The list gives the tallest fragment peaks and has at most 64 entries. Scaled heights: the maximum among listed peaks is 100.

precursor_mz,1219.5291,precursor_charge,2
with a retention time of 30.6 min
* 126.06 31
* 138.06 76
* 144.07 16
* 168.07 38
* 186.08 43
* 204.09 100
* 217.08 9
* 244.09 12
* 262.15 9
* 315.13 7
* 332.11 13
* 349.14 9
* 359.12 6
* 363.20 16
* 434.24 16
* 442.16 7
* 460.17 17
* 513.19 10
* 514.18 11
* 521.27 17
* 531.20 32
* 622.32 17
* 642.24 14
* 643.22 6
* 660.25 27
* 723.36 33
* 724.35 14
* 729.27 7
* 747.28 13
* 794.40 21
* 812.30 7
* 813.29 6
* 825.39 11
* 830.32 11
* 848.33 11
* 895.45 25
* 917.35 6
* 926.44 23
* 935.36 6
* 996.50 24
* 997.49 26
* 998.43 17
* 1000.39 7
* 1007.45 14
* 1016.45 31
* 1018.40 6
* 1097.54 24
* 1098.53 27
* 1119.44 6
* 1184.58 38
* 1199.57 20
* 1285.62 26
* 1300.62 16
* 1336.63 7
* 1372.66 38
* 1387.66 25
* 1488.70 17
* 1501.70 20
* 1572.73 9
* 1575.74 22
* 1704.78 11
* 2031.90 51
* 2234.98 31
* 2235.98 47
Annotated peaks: y2 at 262.15; y3 at 363.20; y4 at 434.24; y5 at 521.27; y6 at 622.32; y7 at 723.36; y8 at 794.40; y9 at 895.45; y10 at 996.50; y11 at 1097.54; y12 at 1184.58; y13 at 1285.62; y14 at 1372.66; y15 at 1501.70; y16 at 1572.73; b2 at 217.08; b3 at 332.11; b4 at 460.17; b5 at 531.20; b6 at 660.25; b7 at 747.28; b8 at 848.33; b9 at 935.36; b4-H2O at 442.16; b5-H2O at 513.19; b5-NH3 at 514.18; b6-H2O at 642.24; b6-NH3 at 643.22; b7-H2O at 729.27; b8-H2O at 830.32; b9-H2O at 917.35; b10-H2O at 1018.40; b11-H2O at 1119.44; ox HexNAc fragment at 138.06; ox HexNAc fragment at 144.07; ox HexNAc-2H2O at 168.07; ox HexNAc-H2O at 186.08; ox HexNAc at 204.09; Y0(2+) at 1016.45; Y0 at 2031.90; Y1 at 2234.98; internal DQ at 244.09; internal DQA at 315.13; internal DDQ at 359.12; Y1 M+1 at 2235.98
First choice: TDDQAESTSTTTATTSATSR with O-linked sugar of composition HexNAc2 (+406.159 Da) (unlocalised)
Confidence in the match: 90%
Not ruled out: nothing close

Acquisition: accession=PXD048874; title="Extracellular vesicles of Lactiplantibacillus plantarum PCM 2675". Sample details: organism: Lactiplantibacillus plantarum; strain: PCM 2675; material: extracellular vesicles; medium: MRS agar. The proteins had been digested by trypsin. Measured on Q Exactive HF.